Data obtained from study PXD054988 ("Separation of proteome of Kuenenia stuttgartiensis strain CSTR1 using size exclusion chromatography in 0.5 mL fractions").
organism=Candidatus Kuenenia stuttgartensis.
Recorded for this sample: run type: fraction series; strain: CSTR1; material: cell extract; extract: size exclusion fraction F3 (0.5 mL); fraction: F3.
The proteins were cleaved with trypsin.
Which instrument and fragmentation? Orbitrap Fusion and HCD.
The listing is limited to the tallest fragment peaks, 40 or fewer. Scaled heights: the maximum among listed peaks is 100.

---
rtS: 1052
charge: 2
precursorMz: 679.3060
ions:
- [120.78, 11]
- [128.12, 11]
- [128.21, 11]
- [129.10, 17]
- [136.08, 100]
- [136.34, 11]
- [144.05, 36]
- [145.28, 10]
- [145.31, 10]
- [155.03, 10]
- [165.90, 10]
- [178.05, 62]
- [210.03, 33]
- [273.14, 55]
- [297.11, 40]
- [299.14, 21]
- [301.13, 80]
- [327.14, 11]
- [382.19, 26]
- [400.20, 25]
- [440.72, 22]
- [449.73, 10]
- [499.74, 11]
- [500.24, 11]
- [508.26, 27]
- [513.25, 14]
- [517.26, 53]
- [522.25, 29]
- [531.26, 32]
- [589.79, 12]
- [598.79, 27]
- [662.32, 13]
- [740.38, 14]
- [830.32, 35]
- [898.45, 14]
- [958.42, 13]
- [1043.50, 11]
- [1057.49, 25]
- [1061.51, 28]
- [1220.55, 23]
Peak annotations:
  297.11 y2 +YD
  830.32 y7
  958.42 y8 +K
  1057.49 y9 +V
  1220.55 y10 +Y
  301.13 b2 +HY
  400.20 b3 +V
  740.38 b6 +KPD
  898.45 b8 +GT
  449.73 b8^2+
  1061.51 b9 +Y
  531.26 b9^2+
  382.19 b3-H2O
  440.72 b8-H2O^2+
  1043.50 b9-H2O
  522.25 b9-H2O^2+
  273.14 a2
  299.14 YY-CO internal
  327.14 YY internal
  136.08 immonium Y
First choice: HYVKPDGTYYD (prob. 99%)
Molecular formula: C63H84N14O20 | Precursor neutral mass: 1356.597 Da | Specificity: one end was not made by the enzyme | Order not fixed by the main ion series: P5-D6, G7-T8, Y10-D11